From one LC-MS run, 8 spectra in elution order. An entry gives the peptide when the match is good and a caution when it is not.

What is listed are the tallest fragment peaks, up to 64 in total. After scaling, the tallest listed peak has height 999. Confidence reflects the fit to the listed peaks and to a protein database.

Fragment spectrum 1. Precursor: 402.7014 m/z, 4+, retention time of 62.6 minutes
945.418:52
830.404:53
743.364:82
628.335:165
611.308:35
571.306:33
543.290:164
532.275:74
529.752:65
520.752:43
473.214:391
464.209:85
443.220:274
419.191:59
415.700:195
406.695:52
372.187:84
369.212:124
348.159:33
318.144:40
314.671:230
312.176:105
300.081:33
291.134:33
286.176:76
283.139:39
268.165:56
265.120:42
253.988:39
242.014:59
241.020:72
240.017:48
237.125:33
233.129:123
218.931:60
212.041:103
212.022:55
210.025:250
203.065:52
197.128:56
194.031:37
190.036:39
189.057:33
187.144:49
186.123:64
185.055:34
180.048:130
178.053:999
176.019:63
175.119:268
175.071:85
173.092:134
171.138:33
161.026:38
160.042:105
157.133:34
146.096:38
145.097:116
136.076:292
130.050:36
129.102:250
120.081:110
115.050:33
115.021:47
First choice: TALTYIDSDGKMHR
P(correct): 0.99
Formula: C68H110N20O23S
Precursor error: -0.5 ppm
Matched intensity: 50%
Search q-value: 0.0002
Precursor neutral mass: 1606.776 Da
Assigned peaks: 136.076 Y immonium, 145.097 a2, 173.092 b2, 175.071 internal DS-CO, 175.119 y1, 185.055 internal DS-H2O, 186.123 internal GK, 203.065 internal DS, 237.125 internal TY-CO, 265.120 internal TY, 268.165 b3-H2O, 286.176 b3, 312.176 y2, 314.671 y5²⁺, 369.212 b4-H2O, 372.187 y6²⁺, 406.695 y7-H2O²⁺, 415.700 y7²⁺, 443.220 y3, 464.209 y8-H2O²⁺, 473.214 y8²⁺, 520.752 y9-H2O²⁺, 529.752 y9²⁺, 532.275 b5-H2O, 571.306 y4, 611.308 y5-NH3, 628.335 y5, 743.364 y6, 830.404 y7, 945.418 y8

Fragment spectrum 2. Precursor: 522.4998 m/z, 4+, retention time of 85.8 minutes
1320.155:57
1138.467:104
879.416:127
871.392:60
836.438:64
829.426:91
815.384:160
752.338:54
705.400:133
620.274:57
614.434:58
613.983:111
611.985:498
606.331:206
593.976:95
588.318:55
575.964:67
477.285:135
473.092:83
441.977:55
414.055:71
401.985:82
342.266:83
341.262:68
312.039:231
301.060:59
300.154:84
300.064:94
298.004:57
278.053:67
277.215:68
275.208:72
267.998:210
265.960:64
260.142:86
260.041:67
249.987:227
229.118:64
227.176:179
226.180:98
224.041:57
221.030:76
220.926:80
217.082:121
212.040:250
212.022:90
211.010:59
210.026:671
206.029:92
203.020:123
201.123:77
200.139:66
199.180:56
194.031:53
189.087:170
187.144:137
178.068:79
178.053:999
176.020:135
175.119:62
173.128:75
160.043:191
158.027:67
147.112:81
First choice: LSEQTERYDEMVEAMKK
P(correct): 0.90
Formula: C87H143N23O32S2
Precursor error: -0.5 ppm
Matched intensity: 14%
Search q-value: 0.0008
Precursor neutral mass: 2085.970 Da
Assigned peaks: 147.112 y1, 173.128 a2, 201.123 b2, 275.208 y2, 477.285 y4, 588.318 y5-H2O, 606.331 y5, 705.400 y6, 815.384 y13²⁺, 836.438 y7, 879.416 y14²⁺

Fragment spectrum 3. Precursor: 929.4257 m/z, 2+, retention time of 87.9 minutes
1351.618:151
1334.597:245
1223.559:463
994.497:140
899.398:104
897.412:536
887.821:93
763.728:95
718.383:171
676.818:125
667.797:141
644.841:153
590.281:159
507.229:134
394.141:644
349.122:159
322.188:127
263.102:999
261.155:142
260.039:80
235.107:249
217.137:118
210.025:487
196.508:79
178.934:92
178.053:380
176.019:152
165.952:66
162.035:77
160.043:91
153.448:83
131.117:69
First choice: DFMIQGGDFEKGNGTGGK
P(correct): 0.90
Formula: C79H120N22O28S
Precursor error: +0.3 ppm
Matched intensity: 53%
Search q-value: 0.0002
Precursor neutral mass: 1856.837 Da
Assigned peaks: 235.107 a2, 261.155 y3, 263.102 b2, 394.141 b3, 507.229 b4, 590.281 y7, 667.797 y14-NH3²⁺, 718.383 y8, 994.497 y10, 1223.559 y13, 1334.597 y14-NH3, 1351.618 y14

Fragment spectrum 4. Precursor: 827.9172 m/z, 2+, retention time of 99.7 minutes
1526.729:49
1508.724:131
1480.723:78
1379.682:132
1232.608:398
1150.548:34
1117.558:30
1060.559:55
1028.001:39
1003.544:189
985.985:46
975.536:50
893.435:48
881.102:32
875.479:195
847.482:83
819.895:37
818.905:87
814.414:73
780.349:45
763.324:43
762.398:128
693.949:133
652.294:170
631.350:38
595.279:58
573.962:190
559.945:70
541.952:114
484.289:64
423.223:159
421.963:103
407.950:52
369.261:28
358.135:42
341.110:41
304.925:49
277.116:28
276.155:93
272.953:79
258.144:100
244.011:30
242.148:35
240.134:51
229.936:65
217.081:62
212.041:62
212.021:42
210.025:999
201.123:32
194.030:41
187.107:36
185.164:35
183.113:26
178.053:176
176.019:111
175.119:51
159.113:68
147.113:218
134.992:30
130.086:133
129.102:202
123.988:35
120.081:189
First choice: VIRDFMIQGGDFEK
P(correct): 0.99
Formula: C74H115N19O22S
Precursor error: +0.8 ppm
Matched intensity: 51%
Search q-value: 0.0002
Precursor neutral mass: 1653.820 Da
Assigned peaks: 120.081 F immonium, 129.102 y1-H2O, 130.086 y1-NH3, 147.113 y1, 185.164 a2, 242.148 internal IQ, 258.144 y2-H2O, 276.155 y2, 277.116 internal FE, 358.135 internal QGGD, 369.261 b3, 423.223 y3, 484.289 b4, 595.279 y5, 631.350 b5, 652.294 y6, 762.398 b6, 763.324 y7-NH3, 780.349 y7, 818.905 precursor-H2O²⁺, 847.482 a7, 875.479 b7, 893.435 y8, 1003.544 b8, 1060.559 b9, 1232.608 b11, 1379.682 b12, 1480.723 a13, 1508.724 b13

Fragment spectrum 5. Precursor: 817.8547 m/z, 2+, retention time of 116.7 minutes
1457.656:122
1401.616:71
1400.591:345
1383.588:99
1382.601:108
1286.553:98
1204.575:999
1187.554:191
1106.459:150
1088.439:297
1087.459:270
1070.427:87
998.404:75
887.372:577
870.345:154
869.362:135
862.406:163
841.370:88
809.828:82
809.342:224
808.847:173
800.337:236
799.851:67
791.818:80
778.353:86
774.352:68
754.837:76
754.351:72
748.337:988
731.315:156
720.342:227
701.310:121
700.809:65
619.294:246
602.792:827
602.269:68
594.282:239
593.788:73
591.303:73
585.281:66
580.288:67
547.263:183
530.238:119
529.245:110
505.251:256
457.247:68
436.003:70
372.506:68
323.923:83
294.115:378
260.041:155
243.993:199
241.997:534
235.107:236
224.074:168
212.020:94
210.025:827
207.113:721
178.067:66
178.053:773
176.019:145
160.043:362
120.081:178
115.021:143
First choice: KNEEQEEEEEDVK
P(correct): 0.60
Precursor neutral mass: 1633.695 Da
Assigned peaks: 602.269 y5-NH3, 619.294 y5, 731.315 y6-NH3, 748.337 y6, 808.847 precursor-H2O²⁺, 809.342 precursor-NH3²⁺, 869.362 b7-H2O, 870.345 b7-NH3, 887.372 b7, 998.404 b8-H2O

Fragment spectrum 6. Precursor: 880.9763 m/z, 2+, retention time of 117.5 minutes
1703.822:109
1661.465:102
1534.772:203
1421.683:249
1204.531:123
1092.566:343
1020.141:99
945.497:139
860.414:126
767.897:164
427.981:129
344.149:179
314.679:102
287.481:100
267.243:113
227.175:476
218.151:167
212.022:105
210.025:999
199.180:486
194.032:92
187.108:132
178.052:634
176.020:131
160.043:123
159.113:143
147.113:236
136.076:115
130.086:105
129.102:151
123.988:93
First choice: LLLDDVFEQKNDIAK
P(correct): 0.90
Formula: C79H129N19O26
Precursor error: +1.4 ppm
Matched intensity: 42%
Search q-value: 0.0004
Precursor neutral mass: 1759.938 Da
Assigned peaks: 129.102 y1-H2O, 130.086 y1-NH3, 147.113 y1, 199.180 a2, 218.151 y2, 227.175 b2, 767.897 y13²⁺, 945.497 b8, 1092.566 y9, 1421.683 y12, 1534.772 y13

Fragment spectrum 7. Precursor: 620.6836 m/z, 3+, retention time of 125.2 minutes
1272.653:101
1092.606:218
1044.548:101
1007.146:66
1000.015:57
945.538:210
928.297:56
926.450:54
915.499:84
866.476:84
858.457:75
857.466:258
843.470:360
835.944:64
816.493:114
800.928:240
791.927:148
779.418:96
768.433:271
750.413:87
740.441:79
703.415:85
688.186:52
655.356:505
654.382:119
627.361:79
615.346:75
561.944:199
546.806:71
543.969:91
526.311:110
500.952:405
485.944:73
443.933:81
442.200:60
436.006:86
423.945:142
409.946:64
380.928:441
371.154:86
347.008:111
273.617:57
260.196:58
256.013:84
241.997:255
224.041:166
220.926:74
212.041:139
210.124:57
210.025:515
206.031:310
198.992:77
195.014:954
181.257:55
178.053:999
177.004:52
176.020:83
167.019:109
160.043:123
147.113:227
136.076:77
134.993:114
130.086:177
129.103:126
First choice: RAQLGEIFELDRATLK
P(correct): 0.99
Formula: C82H138N24O25
Precursor error: +1.3 ppm
Matched intensity: 35%
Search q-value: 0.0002
Precursor neutral mass: 1859.029 Da
Assigned peaks: 129.103 y1-H2O, 130.086 y1-NH3, 147.113 y1, 260.196 y2, 526.311 b5, 546.806 y9²⁺, 627.361 a6, 655.356 b6, 703.415 y6, 740.441 a7, 750.413 b13²⁺, 768.433 b7, 791.927 b14-H2O²⁺, 800.928 b14²⁺, 816.493 y7, 843.470 y15-H2O²⁺, 857.466 b15²⁺, 915.499 b8, 945.538 y8, 1044.548 b9, 1092.606 y9, 1272.653 b11

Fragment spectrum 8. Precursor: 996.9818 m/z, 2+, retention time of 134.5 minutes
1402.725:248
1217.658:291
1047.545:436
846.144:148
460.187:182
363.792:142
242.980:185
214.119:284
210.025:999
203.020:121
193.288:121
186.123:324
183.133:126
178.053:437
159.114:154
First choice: NVMDMNAGLGGFAAALESPK
P(correct): 0.90
Formula: C85H137N23O28S2
Precursor error: +2.3 ppm
Matched intensity: 42%
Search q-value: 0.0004
Precursor neutral mass: 1991.949 Da
Assigned peaks: 186.123 a2, 214.119 b2, 460.187 b4, 1047.545 y11, 1217.658 y13, 1402.725 y15

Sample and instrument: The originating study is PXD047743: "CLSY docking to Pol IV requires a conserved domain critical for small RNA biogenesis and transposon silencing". The sample originates from Arabidopsis thaliana. Immunoprecipitation and mass spectrometry of Pol IV complexes from Arabidopsis flowers. NRPD1-3xFLAG variants (wild type, CYC to AAA, YPMF to AAAA) were expressed in nrpd1-3 mutants to test association with CLSY proteins. Non-transgenic wild type controls were used for CLSY IPs. Recorded for this sample: material: flowers, immunoprecipitated. Protein cleavage by trypsin. Tandem mass spectra were obtained on Q Exactive.